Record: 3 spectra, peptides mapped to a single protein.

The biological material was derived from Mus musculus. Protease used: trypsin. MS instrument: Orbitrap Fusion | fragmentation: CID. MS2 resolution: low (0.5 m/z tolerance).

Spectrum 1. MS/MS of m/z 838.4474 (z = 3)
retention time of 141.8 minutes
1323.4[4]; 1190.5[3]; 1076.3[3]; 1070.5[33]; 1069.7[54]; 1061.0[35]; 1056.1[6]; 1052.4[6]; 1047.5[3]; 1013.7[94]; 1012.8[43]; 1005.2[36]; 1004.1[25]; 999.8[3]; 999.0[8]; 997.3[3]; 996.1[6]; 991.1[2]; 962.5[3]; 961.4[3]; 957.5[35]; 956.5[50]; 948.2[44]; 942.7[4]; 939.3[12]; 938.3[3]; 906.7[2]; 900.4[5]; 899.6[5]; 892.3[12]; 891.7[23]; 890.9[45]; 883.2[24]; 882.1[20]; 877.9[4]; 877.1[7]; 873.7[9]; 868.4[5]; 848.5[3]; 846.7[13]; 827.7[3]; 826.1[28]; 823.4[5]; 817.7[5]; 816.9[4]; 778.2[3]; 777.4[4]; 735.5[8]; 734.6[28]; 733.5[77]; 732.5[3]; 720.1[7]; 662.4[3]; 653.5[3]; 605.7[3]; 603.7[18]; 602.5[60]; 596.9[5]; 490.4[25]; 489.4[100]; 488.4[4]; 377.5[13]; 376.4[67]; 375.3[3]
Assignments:
376.4  y1 +K(tmt)
489.4  y2 +I
662.4  b4
846.7  b6 +AL
720.1  b12++
899.6  b7-H2O
1004.1  b18-H2O++
733.5  y4 or b5
882.1  b16-H2O++ or y15-H2O++
890.9  b16++ or y15++
377.5  y1 isotope
490.4  y2 isotope
Assignment: (tmt)-M(ox)AVDALASSHPLSSPADEIK(tmt) (confidence 90%)

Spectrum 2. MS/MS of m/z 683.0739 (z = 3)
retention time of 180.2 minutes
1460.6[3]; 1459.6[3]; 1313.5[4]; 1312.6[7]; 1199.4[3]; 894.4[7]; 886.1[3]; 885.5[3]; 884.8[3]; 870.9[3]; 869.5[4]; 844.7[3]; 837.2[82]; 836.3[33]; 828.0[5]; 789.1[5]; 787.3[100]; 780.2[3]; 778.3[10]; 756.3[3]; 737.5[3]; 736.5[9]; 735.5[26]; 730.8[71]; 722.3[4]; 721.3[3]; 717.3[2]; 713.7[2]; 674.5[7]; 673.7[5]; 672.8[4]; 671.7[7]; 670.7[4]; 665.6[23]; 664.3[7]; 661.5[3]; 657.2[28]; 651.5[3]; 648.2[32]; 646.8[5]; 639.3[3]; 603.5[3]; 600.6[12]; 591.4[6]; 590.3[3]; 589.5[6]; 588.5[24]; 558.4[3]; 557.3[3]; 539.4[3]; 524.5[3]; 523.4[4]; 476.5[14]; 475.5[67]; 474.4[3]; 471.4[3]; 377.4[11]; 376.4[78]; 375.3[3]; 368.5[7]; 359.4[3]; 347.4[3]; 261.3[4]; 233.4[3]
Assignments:
376.4  y1 +K(tmt)
475.5  y2 +V
588.5  y3 +L
735.5  y4 +F
789.1  y12++
261.3  b2 +M(ox)I
471.4  b4 +PI
869.5  b8
600.6  b11++ +DNT
657.2  b12++ +L
730.8  b13++ +F
787.3  b14++ +L
836.3  b15++ +V
591.4  b11-H2O++
648.2  b12-H2O++
778.3  b14-H2O++
377.4  y1 isotope
476.5  y2 isotope
589.5  y3 isotope
736.5  y4 isotope
Assignment: M(ox)IPITLALDNTLFLVK(tmt) (confidence 99%)

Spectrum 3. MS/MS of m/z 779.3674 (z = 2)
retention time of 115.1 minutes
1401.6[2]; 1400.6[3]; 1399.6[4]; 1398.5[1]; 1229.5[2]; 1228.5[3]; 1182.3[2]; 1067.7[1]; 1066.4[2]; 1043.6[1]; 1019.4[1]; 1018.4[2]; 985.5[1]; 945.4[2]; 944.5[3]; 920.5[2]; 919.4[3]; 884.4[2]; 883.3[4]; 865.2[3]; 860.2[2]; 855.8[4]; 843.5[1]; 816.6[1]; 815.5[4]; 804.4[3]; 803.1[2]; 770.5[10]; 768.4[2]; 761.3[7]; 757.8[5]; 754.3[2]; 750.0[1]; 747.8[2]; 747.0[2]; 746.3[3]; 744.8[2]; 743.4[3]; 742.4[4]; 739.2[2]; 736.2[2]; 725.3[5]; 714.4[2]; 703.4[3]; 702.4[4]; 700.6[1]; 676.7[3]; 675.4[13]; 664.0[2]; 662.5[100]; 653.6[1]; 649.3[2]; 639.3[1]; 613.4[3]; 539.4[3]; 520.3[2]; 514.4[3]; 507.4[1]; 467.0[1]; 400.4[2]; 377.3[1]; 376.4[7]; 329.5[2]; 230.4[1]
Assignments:
376.4  y1 +K(tmt)
675.4  y4 +PAM
804.4  y5 +E
919.4  y6 +D
1066.4  y7 +F
662.5  y9++ +PC(cam)
883.3  b7
865.2  b7-H2O
770.5  precursor-H2O++
377.3  y1 isotope
884.4  b7 isotope
920.5  y6 isotope
Assignment: SFPC(cam)FDEPAMK(tmt) (confidence 99%)

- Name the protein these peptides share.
  Aminopeptidase N (Anpep, P97449).

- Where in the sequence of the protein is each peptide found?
  SFPCFDEPAMK (220-230), MAVDALASSHPLSSPADEIK (443-462), MIPITLALDNTLFLVK (672-687).

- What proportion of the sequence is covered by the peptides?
  47/966 residues (5%).